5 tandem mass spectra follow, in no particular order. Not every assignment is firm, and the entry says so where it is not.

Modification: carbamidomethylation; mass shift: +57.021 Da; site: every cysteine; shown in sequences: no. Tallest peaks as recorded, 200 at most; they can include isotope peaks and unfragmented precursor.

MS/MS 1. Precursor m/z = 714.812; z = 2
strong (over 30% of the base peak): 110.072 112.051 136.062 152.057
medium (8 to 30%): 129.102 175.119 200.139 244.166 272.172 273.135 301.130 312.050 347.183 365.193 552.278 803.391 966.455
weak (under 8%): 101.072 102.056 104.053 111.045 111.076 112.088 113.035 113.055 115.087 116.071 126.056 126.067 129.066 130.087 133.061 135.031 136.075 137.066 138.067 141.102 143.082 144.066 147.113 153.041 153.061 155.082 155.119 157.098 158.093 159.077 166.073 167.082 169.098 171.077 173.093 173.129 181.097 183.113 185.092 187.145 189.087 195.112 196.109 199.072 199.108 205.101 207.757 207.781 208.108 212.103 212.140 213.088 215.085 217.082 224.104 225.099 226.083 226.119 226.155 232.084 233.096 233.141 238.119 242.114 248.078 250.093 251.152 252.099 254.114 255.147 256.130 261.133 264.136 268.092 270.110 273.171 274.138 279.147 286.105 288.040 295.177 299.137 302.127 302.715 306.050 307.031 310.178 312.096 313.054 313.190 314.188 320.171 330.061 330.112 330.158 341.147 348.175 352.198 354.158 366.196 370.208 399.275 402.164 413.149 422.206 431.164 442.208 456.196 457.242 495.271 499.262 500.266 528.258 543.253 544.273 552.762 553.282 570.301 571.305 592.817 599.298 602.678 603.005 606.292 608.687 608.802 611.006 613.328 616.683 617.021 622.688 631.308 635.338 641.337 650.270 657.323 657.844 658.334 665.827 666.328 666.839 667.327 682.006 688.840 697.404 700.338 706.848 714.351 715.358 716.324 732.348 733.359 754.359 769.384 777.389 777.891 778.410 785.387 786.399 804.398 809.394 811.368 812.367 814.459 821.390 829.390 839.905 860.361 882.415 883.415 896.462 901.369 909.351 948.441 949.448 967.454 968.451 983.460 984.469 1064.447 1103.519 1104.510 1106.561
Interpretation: NIHYATSSSGS[Phospho]PK, probable, 90%; else NIHYATSSS[Phospho]GSPK, outside chance, 5%
Matched intensity: 25%; Bond coverage: 6 of 12; Precursor neutral mass: 1427.609 Da; Order not shown by the fragments: N1-H3, S7-S11
Peak identities (best match):
110.072 immonium H
111.076 immonium H M+1
129.102 y1-H2O
130.087 y1-NH3
136.075 immonium Y
147.113 y1
200.139 a2
226.155 y2-H2O
244.166 y2
313.190 y3-H3PO4
314.188 y3-H3PO4 M+1
347.183 b3-H2O
365.193 b3
366.196 b3 M+1
370.208 y4-H3PO4
457.242 y5-H3PO4
500.266 a4
528.258 b4
544.273 y6-H3PO4
571.305 a5
599.298 b5
608.802 y12-H3PO4++
631.308 y7-H3PO4
665.827 precursor-H3PO4++
700.338 b6
732.348 y8-H3PO4
733.359 y8-H3PO4 M+1
803.391 y9-H3PO4
804.398 y9-H3PO4 M+1
901.369 y9
966.455 y10-H3PO4
967.454 y10-H3PO4 M+1
968.451 y10-H3PO4 M+2
1103.519 y11-H3PO4
1104.510 y11-H3PO4 M+1

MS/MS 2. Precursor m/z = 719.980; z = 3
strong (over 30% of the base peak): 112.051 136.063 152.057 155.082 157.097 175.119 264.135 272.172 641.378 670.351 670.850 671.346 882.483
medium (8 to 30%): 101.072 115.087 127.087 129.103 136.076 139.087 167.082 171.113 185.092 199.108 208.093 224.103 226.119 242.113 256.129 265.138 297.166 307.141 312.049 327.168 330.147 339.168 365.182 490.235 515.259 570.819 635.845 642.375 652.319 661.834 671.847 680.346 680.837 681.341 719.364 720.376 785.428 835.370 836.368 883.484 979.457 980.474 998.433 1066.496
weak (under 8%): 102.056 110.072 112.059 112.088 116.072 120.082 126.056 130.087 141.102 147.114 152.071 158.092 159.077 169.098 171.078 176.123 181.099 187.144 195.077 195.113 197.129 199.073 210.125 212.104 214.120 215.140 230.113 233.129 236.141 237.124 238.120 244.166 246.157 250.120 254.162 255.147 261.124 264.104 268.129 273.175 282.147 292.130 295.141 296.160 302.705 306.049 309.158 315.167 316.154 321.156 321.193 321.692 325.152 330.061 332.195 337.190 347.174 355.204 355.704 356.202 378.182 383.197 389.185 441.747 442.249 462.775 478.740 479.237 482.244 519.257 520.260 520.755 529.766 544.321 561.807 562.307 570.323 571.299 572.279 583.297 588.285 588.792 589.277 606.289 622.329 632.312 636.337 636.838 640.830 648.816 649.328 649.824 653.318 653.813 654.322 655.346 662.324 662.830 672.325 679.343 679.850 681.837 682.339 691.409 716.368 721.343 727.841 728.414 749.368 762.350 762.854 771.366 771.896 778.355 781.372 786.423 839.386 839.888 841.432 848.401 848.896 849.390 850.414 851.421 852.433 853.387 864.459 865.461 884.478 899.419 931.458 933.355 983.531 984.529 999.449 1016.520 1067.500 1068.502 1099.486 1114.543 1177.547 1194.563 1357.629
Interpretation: SPPTPGS[Phospho]PYQSPTEHNEPR, favoured, 75%; else S[Phospho]PPTPGSPYQSPTEHNEPR, outside chance, 10%; else SPPT[Phospho]PGSPYQSPTEHNEPR, outside chance, 10%
Precursor neutral mass: 2156.918 Da
Peak identities (best match):
101.072 immonium Q
102.056 immonium E
110.072 immonium H
112.088 immonium R-NH3
136.076 immonium Y
157.097 a2
158.092 y1-NH3
167.082 b2-H2O
175.119 y1
176.123 y1 M+1
185.092 b2
238.120 internal TPG-H2O
254.162 y2-H2O
255.147 y2-NH3
256.129 internal TPG
264.135 b3-H2O
265.138 b3-H2O M+1
272.172 y2
273.175 y2 M+1
282.147 b3
296.160 internal PPT
355.204 a4
365.182 b4-H2O
383.197 b4
389.185 internal PYQ
490.235 y8++
515.259 y4
519.257 b6-H2O
606.289 b7-H3PO4
652.319 y5
653.318 y5 M+1
654.322 y5 M+2
727.841 y12++
762.350 y13-H3PO4++
762.854 y13-H3PO4++ M+1
839.386 y15-H3PO4++
839.888 y15-H3PO4++ M+1
979.457 y8
980.474 y8 M+1
1066.496 y9
1067.500 y9 M+1
1068.502 y9 M+2
1194.563 y10
1357.629 y11

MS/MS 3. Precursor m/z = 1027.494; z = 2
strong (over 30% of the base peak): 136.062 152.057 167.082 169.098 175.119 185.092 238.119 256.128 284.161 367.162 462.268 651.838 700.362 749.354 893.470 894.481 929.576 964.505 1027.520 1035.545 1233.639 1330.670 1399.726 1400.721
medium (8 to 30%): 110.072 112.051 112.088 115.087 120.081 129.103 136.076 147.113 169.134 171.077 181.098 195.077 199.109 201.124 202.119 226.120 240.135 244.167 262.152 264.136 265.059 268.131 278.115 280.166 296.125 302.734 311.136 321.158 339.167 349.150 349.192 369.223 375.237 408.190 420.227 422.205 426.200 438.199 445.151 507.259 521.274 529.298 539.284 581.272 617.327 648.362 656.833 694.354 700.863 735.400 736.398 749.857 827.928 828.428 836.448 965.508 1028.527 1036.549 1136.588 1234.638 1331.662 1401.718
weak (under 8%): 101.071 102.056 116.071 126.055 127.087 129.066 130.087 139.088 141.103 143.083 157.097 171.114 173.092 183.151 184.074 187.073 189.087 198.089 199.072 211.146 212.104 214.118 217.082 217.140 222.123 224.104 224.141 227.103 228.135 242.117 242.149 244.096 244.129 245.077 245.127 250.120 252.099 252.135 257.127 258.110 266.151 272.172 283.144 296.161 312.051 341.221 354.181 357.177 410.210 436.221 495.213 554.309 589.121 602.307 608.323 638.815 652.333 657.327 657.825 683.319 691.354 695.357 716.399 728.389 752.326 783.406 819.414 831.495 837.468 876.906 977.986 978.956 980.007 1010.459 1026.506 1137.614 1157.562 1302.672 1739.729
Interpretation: TSLPSAPS[Phospho]PTAAGTSSVSLSR, secure, 99%
Matched intensity: 46%; Bond coverage: 15 of 20; Precursor neutral mass: 2052.973 Da; Order not shown by the fragments: T1-S2, P4-A6, P7-S8, S16-V17
Peak identities:
112.088 immonium R-NH3
171.077 b2-H2O
175.119 y1
189.087 b2
226.120 internal TAA-H2O
238.119 internal PSA-H2O
244.129 internal TAA
245.127 y2-NH3
256.128 internal PSA
257.127 internal PSA M+1
262.152 y2
284.161 b3-H2O
375.237 y3
462.268 y4
539.284 b6-H2O
608.323 y13-H2O++
617.327 y13++
648.362 y6
651.838 y14-H3PO4++
652.333 y14-H3PO4++ M+1
700.362 y15-H3PO4++
700.863 y15-H3PO4++ M+1
735.400 y7
736.398 y7 M+1
749.354 y15++
749.857 y15++ M+1
819.414 y8-NH3
827.928 y18-H3PO4++
828.428 y18-H3PO4++ M+1
836.448 y8
876.906 y18++
893.470 y9
894.481 y9 M+1
964.505 y10
965.508 y10 M+1
1035.545 y11
1036.549 y11 M+1
1136.588 y12
1233.639 y13
1234.638 y13 M+1
1302.672 y14-H3PO4
1399.726 y15-H3PO4
1400.721 y15-H3PO4 M+1
1401.718 y15-H3PO4 M+2

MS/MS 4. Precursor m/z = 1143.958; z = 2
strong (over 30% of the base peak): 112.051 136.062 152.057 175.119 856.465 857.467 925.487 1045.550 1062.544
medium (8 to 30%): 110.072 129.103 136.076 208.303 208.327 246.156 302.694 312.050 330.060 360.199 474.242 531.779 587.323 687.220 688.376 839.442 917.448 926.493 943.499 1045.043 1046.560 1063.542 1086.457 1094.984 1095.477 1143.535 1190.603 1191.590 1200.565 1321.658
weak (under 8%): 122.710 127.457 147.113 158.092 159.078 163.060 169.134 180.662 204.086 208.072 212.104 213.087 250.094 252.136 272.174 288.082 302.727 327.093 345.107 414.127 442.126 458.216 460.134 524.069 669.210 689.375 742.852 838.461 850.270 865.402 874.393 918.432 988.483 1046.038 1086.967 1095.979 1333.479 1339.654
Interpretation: DGDGDSSAYMQHS[Phospho]PATLNNAR, secure, 99%
Matched intensity: 54%; Bond coverage: 11 of 20; Precursor neutral mass: 2285.901 Da; Order not shown by the fragments: G2-D3, S6-S13, P14-A15
Peak identities:
110.072 immonium H
136.076 immonium Y
158.092 y1-NH3
159.078 internal SA
175.119 y1
246.156 y2
288.082 b3
327.093 b4-H2O
345.107 b4
360.199 y3
442.126 b5-H2O
460.134 b5
474.242 y4
531.779 y10-H3PO4++
587.323 y5
687.220 b8-H2O
688.376 y6
689.375 y6 M+1
742.852 y13-H3PO4++
838.461 y8-H2O
839.442 y8-NH3
856.465 y8
857.467 y8 M+1
865.402 y16-H3PO4++
925.487 y9-H3PO4
926.493 y9-H3PO4 M+1
1062.544 y10-H3PO4
1063.542 y10-H3PO4 M+1
1086.457 y20++
1086.967 y20++ M+1
1094.984 precursor-H3PO4++
1095.477 precursor-H3PO4++ M+1
1095.979 precursor-H3PO4++ M+2
1190.603 y11-H3PO4
1321.658 y12-H3PO4
1333.479 b13-H3PO4

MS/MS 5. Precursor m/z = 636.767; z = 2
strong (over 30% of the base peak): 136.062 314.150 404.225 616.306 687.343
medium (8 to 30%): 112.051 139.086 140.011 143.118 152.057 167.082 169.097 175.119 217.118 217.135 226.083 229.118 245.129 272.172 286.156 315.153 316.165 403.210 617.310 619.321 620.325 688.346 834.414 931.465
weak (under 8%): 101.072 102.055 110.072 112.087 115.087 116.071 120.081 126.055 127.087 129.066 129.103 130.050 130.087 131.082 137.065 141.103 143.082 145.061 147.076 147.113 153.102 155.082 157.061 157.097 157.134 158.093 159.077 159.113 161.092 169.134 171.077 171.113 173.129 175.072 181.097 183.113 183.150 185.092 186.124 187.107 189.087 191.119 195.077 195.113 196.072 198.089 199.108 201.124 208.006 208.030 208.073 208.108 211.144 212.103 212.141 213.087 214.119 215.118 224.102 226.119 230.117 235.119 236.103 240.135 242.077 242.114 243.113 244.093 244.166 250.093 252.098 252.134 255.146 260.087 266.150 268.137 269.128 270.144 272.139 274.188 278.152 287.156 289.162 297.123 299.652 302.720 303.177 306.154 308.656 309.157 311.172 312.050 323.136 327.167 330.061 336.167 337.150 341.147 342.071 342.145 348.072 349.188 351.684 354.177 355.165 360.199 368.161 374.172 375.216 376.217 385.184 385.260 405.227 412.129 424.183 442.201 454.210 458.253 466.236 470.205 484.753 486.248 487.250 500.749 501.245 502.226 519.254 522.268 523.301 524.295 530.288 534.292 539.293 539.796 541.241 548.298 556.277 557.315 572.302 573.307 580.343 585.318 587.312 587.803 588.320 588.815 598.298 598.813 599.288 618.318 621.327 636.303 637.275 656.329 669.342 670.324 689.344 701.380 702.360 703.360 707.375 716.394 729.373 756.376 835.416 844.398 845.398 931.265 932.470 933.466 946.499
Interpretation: SSS[Phospho]PFAPDTQR, secure, 98%
Matched intensity: 33%; Bond coverage: 9 of 10; Precursor neutral mass: 1271.519 Da; Order not shown by the fragments: none
Peak identities:
101.072 immonium Q
112.087 immonium R-NH3
120.081 immonium F
147.076 a2
157.061 b2-H2O
158.093 y1-NH3
175.072 b2
175.119 y1
244.093 b3-H3PO4
299.652 y5-H2O++
303.177 y2
308.656 y5++
309.157 y5++ M+1
316.165 internal PFA
341.147 b4-H3PO4
342.071 b3
342.145 b4-H3PO4 M+1
404.225 y3
405.227 y3 M+1
412.129 internal S[Phospho]PF
442.201 internal PDTQ
466.236 y8++
500.749 y9-H3PO4++
501.245 y4-H2O
502.226 y4-NH3
519.254 y4
598.298 y5-H2O
616.306 y5
617.310 y5 M+1
618.318 y5 M+2
670.324 y6-NH3
687.343 y6
688.346 y6 M+1
689.344 y6 M+2
834.414 y7
835.416 y7 M+1
931.465 y8
932.470 y8 M+1
933.466 y8 M+2

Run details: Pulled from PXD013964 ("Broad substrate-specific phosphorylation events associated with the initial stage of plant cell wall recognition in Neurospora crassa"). Sample organism: Neurospora crassa. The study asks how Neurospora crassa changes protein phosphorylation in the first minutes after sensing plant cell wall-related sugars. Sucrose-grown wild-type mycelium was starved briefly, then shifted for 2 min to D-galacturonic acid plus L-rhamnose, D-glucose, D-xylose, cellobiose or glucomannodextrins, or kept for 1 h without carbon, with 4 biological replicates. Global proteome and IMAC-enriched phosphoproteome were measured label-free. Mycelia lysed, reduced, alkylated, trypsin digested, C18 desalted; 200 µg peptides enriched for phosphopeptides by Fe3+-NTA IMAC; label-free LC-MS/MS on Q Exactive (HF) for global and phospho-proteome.